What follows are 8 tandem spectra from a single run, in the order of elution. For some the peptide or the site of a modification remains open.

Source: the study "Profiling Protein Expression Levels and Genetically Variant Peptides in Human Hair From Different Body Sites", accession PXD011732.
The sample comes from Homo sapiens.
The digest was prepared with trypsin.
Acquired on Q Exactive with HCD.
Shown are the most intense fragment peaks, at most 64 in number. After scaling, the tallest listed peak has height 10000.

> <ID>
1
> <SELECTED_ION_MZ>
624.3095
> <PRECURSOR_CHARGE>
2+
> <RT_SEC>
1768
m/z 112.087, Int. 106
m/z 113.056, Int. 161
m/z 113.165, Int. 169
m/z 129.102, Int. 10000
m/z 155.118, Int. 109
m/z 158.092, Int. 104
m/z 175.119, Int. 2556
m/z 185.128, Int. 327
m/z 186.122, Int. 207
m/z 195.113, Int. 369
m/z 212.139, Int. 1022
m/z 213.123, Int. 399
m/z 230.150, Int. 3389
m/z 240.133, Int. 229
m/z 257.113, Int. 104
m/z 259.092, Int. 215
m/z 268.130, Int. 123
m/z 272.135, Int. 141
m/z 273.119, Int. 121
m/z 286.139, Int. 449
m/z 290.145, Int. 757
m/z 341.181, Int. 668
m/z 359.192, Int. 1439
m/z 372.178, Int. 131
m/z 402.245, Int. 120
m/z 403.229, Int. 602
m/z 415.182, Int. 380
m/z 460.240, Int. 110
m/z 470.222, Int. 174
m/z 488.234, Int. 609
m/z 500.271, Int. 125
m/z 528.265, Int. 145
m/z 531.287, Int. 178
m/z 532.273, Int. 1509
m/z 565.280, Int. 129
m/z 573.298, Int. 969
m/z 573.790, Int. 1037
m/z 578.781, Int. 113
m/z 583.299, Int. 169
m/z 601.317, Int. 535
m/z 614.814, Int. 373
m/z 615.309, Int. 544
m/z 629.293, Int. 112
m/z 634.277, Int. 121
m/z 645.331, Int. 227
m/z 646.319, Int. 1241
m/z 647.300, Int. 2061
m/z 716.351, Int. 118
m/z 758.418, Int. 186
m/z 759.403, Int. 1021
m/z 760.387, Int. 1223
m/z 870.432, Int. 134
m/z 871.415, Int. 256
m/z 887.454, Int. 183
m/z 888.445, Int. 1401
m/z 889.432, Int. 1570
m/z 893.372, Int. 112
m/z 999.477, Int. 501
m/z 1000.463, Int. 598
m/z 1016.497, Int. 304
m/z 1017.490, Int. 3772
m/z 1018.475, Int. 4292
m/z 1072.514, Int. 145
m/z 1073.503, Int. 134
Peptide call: TKEEIN[Deamidated]ELN[Deamidated]R (98%)
Fragment assignments: 112.087 (imm(R-NH3)), 158.092 (y1-NH3), 175.119 (y1), 212.139 (b2-H2O), 213.123 (b2-NH3), 230.150 (b2), 259.092 (internal EE), 272.135 (y2-H2O), 273.119 (y2-NH3), 290.145 (y2), 341.181 (b3-H2O), 359.192 (b3), 372.178 (y6-NH3++), 403.229 (y3), 460.240 (a4), 470.222 (b4-H2O), 488.234 (b4), 500.271 (internal KEEI), 532.273 (y4), 565.280 (y9-NH3++), 573.790 (y9++), 583.299 (b5-H2O), 601.317 (b5), 615.309 (parent-H2O++), 629.293 (y5-H2O), 647.300 (y5), 716.351 (b6), 760.387 (y6), 871.415 (y7-H2O), 889.432 (y7), 1000.463 (y8-H2O), 1018.475 (y8), 1073.503 (b9)

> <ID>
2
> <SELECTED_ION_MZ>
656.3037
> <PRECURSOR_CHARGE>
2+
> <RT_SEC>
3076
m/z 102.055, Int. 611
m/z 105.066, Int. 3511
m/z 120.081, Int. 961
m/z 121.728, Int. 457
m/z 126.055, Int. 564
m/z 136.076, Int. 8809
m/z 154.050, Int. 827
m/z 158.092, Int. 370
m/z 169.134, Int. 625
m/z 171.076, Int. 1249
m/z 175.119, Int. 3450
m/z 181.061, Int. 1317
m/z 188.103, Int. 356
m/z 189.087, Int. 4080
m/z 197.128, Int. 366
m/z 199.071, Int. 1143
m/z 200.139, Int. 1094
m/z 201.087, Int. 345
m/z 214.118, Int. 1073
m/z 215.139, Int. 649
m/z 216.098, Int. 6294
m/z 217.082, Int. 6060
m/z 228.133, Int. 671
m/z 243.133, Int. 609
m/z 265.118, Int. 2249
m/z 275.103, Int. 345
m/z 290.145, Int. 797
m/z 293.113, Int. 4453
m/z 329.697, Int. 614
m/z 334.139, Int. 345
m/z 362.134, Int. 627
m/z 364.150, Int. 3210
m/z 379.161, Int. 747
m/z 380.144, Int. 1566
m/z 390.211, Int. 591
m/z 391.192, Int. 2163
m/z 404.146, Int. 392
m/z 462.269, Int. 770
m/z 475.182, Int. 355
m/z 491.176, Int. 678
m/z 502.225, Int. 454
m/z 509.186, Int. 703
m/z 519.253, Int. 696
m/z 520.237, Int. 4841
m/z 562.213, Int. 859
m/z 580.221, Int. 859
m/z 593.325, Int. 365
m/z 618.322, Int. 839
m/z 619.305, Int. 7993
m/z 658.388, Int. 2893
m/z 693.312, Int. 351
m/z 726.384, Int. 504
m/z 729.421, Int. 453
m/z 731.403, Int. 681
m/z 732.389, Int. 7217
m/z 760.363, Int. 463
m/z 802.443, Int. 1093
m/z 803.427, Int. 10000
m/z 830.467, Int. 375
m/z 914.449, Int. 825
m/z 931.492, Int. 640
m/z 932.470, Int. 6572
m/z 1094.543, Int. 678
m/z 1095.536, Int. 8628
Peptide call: SQ[Deamidated]YEALVETN[Deamidated]R (98%)
Fragment assignments: 102.055 (imm(E)), 136.076 (imm(Y)), 158.092 (y1-NH3), 175.119 (y1), 189.087 (a2), 199.071 (b2-H2O), 201.087 (internal EA), 217.082 (b2), 265.118 (internal Q[Deamidated]Y-CO), 290.145 (y2), 293.113 (internal Q[Deamidated]Y), 362.134 (b3-H2O), 364.150 (internal YEA), 380.144 (b3), 391.192 (y3), 491.176 (b4-H2O), 502.225 (y4-H2O), 509.186 (b4), 520.237 (y4), 562.213 (b5-H2O), 580.221 (b5), 619.305 (y5), 693.312 (b6), 732.389 (y6), 803.427 (y7), 914.449 (y8-H2O), 932.470 (y8), 1095.536 (y9)

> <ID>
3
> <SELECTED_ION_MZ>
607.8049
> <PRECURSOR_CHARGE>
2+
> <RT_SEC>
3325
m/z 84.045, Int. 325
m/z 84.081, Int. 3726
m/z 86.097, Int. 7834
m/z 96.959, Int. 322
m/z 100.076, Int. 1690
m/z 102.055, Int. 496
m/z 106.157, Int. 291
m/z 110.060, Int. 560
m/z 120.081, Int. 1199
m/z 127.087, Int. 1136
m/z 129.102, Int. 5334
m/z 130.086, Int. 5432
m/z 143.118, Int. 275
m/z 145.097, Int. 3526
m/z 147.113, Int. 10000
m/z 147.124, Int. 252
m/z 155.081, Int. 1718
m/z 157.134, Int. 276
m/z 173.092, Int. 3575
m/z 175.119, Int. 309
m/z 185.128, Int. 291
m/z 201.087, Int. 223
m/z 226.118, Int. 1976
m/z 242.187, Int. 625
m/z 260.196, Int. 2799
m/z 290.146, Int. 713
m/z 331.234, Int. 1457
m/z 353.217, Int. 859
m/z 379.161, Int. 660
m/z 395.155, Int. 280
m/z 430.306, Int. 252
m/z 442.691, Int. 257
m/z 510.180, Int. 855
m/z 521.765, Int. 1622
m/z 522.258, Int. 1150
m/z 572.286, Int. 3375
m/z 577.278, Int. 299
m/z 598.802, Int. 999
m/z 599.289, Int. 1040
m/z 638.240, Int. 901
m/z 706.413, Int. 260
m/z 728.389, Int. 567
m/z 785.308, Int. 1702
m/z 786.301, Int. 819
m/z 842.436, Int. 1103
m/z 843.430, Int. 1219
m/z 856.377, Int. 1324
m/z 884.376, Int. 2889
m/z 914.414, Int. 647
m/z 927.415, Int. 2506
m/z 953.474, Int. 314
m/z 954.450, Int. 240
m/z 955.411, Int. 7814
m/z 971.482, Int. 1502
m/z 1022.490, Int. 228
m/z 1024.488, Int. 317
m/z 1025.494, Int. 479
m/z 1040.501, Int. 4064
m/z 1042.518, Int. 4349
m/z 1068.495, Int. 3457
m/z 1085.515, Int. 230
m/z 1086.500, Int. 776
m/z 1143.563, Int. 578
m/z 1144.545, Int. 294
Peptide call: ATAENEFVALK, carrying a sodium ion in place of a proton (+21.982 Da) at an undetermined site (90%)
Fragment assignments: 84.045 (imm(E-H2O)), 84.081 (imm(K-NH3)), 86.097 (imm(L/I)), 102.055 (imm(E)), 120.081 (imm(F)), 129.102 (y1-H2O), 130.086 (y1-NH3), 145.097 (a2), 147.113 (y1), 155.081 (b2-H2O), 157.134 (internal AL-CO), 173.092 (b2), 185.128 (internal AL), 201.087 (internal AE), 226.118 (b3-H2O), 242.187 (y2-H2O), 260.196 (y2), 331.234 (y3), 430.306 (y4), 521.765 (y9++), 572.286 (y10++), 598.802 (parent-H2O++), 599.289 (parent-NH3++), 638.240 (b6), 728.389 (y6), 785.308 (b7), 842.436 (y7), 856.377 (a8), 884.376 (b8), 927.415 (a9), 953.474 (y8-H2O), 954.450 (y8-NH3), 955.411 (b9), 971.482 (y8), 1025.494 (y9-NH3), 1040.501 (a10), 1042.518 (y9), 1068.495 (b10), 1143.563 (y10)

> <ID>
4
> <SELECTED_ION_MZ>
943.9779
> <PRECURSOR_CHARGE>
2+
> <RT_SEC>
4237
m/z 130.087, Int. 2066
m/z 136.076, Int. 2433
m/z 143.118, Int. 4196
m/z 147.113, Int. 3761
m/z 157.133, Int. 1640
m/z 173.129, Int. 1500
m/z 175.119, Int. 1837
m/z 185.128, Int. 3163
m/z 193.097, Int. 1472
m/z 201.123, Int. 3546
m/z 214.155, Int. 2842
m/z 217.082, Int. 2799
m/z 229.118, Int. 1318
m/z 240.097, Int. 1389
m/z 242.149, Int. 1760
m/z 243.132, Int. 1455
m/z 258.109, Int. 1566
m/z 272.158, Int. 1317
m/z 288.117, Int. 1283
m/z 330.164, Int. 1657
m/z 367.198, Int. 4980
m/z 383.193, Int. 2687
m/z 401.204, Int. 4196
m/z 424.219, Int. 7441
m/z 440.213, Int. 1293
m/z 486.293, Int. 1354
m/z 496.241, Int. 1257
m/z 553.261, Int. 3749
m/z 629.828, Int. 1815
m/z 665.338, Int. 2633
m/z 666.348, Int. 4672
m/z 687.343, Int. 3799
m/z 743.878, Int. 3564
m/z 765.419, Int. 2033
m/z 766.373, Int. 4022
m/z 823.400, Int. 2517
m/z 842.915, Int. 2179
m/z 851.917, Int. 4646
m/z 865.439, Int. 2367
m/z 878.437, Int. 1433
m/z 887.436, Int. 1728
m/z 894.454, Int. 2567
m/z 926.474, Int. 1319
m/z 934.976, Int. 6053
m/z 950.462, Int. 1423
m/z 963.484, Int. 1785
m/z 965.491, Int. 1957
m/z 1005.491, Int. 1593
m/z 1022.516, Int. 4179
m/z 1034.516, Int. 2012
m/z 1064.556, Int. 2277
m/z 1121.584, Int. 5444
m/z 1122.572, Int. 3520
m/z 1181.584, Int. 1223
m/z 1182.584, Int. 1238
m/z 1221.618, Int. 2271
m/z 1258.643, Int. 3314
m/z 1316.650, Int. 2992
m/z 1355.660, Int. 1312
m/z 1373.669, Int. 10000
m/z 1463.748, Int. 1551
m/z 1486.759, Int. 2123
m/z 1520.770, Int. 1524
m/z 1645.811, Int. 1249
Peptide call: LASELDHVQEVLE[Carbamidomethyl]GYK (55%)
Fragment assignments: 130.087 (y1-NH3), 136.076 (imm(Y)), 147.113 (y1), 157.133 (a2), 185.128 (b2), 201.123 (internal LD-CO), 217.082 (internal SE), 229.118 (internal LD), 240.097 (internal QE-H2O), 243.132 (internal EL), 258.109 (internal QE), 272.158 (b3), 288.117 (internal ASE), 330.164 (internal SEL), 367.198 (y3), 383.193 (b4-H2O), 401.204 (b4), 424.219 (b8-H2O++), 553.261 (y4), 629.828 (y10++), 666.348 (y5), 687.343 (y11++), 743.878 (y12++), 765.419 (y6), 766.373 (b7), 842.915 (y14-H2O++), 851.917 (y14++), 865.439 (b8), 878.437 (y15-H2O++), 887.436 (y15++), 894.454 (y7), 934.976 (parent-H2O++), 1005.491 (y8-NH3), 1022.516 (y8), 1121.584 (y9), 1221.618 (b11), 1258.643 (y10), 1355.660 (y11-H2O), 1373.669 (y11), 1486.759 (y12), 1520.770 (b13)

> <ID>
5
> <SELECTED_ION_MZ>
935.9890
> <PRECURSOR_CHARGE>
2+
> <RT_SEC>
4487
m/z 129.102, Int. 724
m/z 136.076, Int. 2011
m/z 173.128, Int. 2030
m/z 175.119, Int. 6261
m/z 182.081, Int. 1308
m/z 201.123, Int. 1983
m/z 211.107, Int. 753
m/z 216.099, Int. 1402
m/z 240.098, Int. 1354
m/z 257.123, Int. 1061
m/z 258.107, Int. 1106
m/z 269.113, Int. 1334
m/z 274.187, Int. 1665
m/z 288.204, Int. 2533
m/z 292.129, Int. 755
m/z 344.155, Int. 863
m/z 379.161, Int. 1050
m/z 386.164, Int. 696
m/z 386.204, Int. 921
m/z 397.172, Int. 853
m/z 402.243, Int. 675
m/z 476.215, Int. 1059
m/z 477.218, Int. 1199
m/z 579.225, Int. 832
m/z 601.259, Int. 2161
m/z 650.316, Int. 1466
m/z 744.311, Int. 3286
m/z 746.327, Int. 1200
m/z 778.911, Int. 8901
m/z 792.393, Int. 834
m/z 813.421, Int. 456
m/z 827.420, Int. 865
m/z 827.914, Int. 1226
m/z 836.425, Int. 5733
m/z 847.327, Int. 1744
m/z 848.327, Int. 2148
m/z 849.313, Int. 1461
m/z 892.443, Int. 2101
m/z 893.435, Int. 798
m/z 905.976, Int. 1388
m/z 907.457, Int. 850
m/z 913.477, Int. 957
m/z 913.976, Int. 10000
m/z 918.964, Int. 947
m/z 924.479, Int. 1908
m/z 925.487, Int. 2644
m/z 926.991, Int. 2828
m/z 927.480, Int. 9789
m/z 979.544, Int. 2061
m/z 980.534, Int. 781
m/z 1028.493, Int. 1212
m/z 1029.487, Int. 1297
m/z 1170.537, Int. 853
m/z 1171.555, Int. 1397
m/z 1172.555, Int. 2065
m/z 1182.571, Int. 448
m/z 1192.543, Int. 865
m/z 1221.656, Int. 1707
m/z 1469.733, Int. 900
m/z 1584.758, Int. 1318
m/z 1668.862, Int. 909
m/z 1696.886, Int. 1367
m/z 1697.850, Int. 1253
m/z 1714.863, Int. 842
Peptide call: TVNALEIELQAQHNLR + a sodium ion in place of a proton (+21.982 Da) (site open) (90%)
Fragment assignments: 173.128 (a2), 175.119 (y1), 201.123 (b2), 288.204 (y2), 386.204 (b4), 402.243 (y3), 650.316 (b6), 778.911 (y13++), 792.393 (b14++), 827.420 (y14-NH3++), 827.914 (y14-NH3++ isotope), 892.443 (b8), 926.991 (parent-H2O++), 927.480 (parent-NH3++), 979.544 (y8), 1221.656 (y10), 1469.733 (b13)

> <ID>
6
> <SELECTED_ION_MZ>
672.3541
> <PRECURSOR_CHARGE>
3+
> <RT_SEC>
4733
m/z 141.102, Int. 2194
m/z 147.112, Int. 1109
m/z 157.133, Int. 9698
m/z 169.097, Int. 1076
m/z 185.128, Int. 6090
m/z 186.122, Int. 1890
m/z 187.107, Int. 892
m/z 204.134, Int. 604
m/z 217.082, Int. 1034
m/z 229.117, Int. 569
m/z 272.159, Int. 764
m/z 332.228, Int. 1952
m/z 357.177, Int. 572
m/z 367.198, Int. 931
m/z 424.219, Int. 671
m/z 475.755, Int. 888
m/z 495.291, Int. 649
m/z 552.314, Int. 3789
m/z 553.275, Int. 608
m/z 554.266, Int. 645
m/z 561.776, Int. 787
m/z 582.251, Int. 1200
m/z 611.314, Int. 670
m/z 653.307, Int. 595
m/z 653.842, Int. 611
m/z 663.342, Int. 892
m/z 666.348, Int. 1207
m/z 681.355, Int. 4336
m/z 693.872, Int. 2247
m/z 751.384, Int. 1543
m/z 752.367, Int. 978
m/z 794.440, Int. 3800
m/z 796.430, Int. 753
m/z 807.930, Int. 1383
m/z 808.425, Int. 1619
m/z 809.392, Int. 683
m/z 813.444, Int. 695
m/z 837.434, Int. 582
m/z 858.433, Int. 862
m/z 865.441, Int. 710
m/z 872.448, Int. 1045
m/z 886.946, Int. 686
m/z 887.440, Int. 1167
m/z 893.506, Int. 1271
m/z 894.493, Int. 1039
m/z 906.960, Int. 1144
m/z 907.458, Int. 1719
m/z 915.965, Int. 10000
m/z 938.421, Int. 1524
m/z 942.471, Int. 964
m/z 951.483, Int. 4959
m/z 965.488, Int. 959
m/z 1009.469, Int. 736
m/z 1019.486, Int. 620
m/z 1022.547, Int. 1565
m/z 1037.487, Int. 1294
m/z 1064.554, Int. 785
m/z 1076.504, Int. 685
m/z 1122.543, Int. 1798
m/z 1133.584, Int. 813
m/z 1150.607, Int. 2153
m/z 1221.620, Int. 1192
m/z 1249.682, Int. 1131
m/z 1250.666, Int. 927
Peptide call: LASELDHVQEVLEGYKK[Carbamidomethyl] (70%); LASELDHVQEVLEGYK[Carbamidomethyl]K (5%)
Positional isomers that this scan does not fully resolve.
Fragment assignments for the first candidate: 157.133 (a2), 185.128 (b2), 186.122 (y1-H2O), 187.107 (y1-NH3), 204.134 (y1), 217.082 (internal SE), 229.117 (internal LD), 272.159 (b3), 332.228 (y2), 357.177 (internal VQE), 424.219 (b8-H2O++), 495.291 (y3), 552.314 (y4), 561.776 (b10++), 611.314 (b11++), 663.342 (y5-H2O), 666.348 (parent-H2O+++), 681.355 (y5), 693.872 (y11++), 751.384 (y12++), 752.367 (b14-NH3++), 794.440 (y6), 807.930 (y13++), 808.425 (y13++ isotope), 865.441 (b8), 872.448 (y14++), 893.506 (y7), 906.960 (y15-H2O++), 907.458 (y15-NH3++), 915.965 (y15++), 942.471 (y16-H2O++), 951.483 (y16++), 1022.547 (y8), 1122.543 (b10), 1133.584 (y9-NH3), 1150.607 (y9), 1221.620 (b11), 1249.682 (y10)

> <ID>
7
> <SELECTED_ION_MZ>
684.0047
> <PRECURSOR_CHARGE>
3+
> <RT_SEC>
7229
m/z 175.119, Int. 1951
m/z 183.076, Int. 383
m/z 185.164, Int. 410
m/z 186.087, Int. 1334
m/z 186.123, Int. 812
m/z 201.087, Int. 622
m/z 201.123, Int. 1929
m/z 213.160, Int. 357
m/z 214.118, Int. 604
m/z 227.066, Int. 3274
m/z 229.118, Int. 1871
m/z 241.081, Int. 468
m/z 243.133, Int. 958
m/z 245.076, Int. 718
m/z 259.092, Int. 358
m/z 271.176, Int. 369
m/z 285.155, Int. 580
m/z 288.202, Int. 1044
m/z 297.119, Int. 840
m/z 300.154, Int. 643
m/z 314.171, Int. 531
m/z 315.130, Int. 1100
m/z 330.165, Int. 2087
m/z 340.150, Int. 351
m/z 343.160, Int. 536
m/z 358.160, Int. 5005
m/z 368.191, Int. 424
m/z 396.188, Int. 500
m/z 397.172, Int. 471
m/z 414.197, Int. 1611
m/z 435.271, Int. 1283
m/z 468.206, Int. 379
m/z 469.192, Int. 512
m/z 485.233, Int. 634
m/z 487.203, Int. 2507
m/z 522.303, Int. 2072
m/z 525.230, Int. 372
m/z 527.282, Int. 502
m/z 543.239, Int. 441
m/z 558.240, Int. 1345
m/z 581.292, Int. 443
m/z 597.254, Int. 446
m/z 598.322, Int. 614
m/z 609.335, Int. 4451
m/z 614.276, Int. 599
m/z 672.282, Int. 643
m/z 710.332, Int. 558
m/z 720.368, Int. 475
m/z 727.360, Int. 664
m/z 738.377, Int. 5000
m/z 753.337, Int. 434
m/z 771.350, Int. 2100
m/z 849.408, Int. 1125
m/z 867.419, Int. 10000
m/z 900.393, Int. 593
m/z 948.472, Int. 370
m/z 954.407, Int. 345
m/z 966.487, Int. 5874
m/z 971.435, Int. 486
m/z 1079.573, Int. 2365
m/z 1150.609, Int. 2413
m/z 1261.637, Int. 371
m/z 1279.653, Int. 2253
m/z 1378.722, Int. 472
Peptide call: [Acetyl]-SDLEANVEALVEESSFLR (85%)
Fragment assignments: 175.119 (y1), 183.076 (internal EA-H2O), 185.164 (internal LV-CO), 186.087 (internal AN), 186.123 (internal NV-CO), 201.087 (internal EA), 201.123 (internal DL-CO), 213.160 (internal LV), 214.118 (internal NV), 227.066 (b2-H2O), 229.118 (internal DL), 241.081 (internal EE-H2O), 243.133 (internal LE), 245.076 (b2), 259.092 (internal EE), 271.176 (y2-NH3), 285.155 (internal ANV), 288.202 (y2), 297.119 (internal EAN-H2O), 300.154 (internal VEA), 314.171 (internal LEA), 315.130 (internal EAN), 330.165 (a3), 340.150 (b3-H2O), 343.160 (internal NVE), 358.160 (b3), 414.197 (internal EANV), 435.271 (y3), 469.192 (b4-H2O), 487.203 (b4), 522.303 (y4), 558.240 (b5), 609.335 (y5), 672.282 (b6), 720.368 (y6-H2O), 738.377 (y6), 753.337 (b7-H2O), 771.350 (b7), 849.408 (y7-H2O), 867.419 (y7), 900.393 (b8), 948.472 (y8-H2O), 954.407 (b9-NH3), 966.487 (y8), 971.435 (b9), 1079.573 (y9), 1150.609 (y10), 1261.637 (y11-H2O), 1279.653 (y11), 1378.722 (y12)

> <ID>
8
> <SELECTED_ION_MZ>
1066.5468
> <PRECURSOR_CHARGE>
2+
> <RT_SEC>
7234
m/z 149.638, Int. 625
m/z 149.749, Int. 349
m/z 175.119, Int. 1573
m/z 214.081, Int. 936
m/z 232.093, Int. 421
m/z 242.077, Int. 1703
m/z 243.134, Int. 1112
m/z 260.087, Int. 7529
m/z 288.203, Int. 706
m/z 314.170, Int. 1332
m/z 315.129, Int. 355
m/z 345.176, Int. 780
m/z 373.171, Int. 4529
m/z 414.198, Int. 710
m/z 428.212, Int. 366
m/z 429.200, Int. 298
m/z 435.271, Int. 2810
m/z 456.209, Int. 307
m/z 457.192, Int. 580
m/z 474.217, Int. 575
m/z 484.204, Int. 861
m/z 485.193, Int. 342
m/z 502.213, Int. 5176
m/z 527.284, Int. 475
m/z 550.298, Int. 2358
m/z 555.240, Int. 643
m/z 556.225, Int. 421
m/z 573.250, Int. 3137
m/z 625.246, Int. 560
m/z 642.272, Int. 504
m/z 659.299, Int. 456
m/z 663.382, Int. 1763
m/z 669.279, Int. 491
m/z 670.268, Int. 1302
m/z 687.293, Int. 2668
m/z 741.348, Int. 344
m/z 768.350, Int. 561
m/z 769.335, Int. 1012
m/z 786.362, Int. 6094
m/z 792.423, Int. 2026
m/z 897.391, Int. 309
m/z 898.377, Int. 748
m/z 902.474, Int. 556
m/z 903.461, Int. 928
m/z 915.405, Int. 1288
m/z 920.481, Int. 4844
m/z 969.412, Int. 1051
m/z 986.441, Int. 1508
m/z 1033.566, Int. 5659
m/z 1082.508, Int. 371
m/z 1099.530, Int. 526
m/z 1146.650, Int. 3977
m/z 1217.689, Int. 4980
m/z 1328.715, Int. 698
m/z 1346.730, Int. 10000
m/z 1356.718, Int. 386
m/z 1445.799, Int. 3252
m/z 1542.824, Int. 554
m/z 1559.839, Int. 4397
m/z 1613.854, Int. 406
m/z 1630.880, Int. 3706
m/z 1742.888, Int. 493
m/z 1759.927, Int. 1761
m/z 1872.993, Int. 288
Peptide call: SD[Carbamidomethyl]LEANVEALIQEIDFLR (60%); [Carbamidomethyl]-SDLEANVEALIQEIDFLR (5%)
Positional isomers that this scan does not fully resolve.
Fragment assignments for the first candidate: 175.119 (y1), 232.093 (a2), 242.077 (b2-H2O), 243.134 (internal LE), 260.087 (b2), 288.203 (y2), 314.170 (internal LEA), 315.129 (internal EAN), 345.176 (a3), 373.171 (b3), 414.198 (internal EANV), 428.212 (internal LEAN), 435.271 (y3), 474.217 (a4), 484.204 (b4-H2O), 502.213 (b4), 550.298 (y4), 555.240 (b5-H2O), 573.250 (b5), 659.299 (a6), 663.382 (y5), 669.279 (b6-H2O), 670.268 (b6-NH3), 687.293 (b6), 768.350 (b7-H2O), 769.335 (b7-NH3), 786.362 (b7), 792.423 (y6), 897.391 (b8-H2O), 898.377 (b8-NH3), 902.474 (y7-H2O), 903.461 (y7-NH3), 915.405 (b8), 920.481 (y7), 969.412 (b9-NH3), 986.441 (b9), 1033.566 (y8), 1082.508 (b10-NH3), 1099.530 (b10), 1146.650 (y9), 1217.689 (y10), 1328.715 (y11-H2O), 1346.730 (y11), 1445.799 (y12), 1542.824 (y13-NH3), 1559.839 (y13), 1613.854 (y14-NH3), 1630.880 (y14), 1742.888 (y15-NH3), 1759.927 (y15), 1872.993 (y16)